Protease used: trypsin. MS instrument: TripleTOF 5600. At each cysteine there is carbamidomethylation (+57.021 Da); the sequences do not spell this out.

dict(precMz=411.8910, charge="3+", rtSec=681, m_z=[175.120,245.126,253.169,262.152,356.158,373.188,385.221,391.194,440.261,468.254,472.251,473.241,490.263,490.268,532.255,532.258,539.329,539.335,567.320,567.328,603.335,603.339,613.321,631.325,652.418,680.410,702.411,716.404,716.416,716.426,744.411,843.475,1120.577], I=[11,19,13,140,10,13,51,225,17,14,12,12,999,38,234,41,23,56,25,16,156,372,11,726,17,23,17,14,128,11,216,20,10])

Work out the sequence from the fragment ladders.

The precursor is at m/z 411.8910, its charge is 3+, and its neutral mass is 1232.651 Da.

y ions read from the C-terminal end; the starting point is water plus a proton (19.018):
y1 175.120: +156.102 = R
y2 262.152: +87.032 = S
y3 391.194: +129.042 = E
y4 490.263: +99.069 = V
y5 603.339: +113.076 = L/I
y6 702.411: +99.072 = V
y? 1120.577: +418.166 = a gap (residues unknown)
MH+ - last y ion: 113.08 = L/I

b ladder as read from the N-terminus, with a proton (1.007) as the base:
b? 385.221: +384.214 = a gap (residues unknown)
b? 532.255: +147.034 = M(+15.99)
b? 631.325: +99.070 = V
b? 744.411: +113.086 = L/I
b? 843.475: +99.064 = V
The whole peptide (MH+ - H2O) lies 372.17 above the last b ion, matching a gap consistent with W + W

From b 385.221, y 1120.577 and the neutral mass: 271.13 = tentatively D + R, order unknown

From these steps alone: L{271.13}M(ox)VLVESR. Each L may be isoleucine.

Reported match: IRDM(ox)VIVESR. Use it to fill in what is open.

271.13 = RD (calculated 271.128)
Its calculated mass is 1232.655 Da, and the precursor gives 1232.651.

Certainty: 99%
Assignments: 490.263 y4, 631.325 b5, 603.339 y5, 532.255 b4, 391.194 y3, 744.411 b6, 262.152 y2, 716.416 a6, 385.221 b3, 680.410 b6-CH4SO, 843.475 b7, 245.126 y2-NH3, 702.411 y6, 567.328 b5-CH4SO, 468.254 b4-CH4SO, 253.169 b2-NH3, 373.188 y3-H2O, 473.241 y4-NH3, 472.251 y4-H2O, 175.120 y1, 613.321 b5-H2O, 1120.577 y9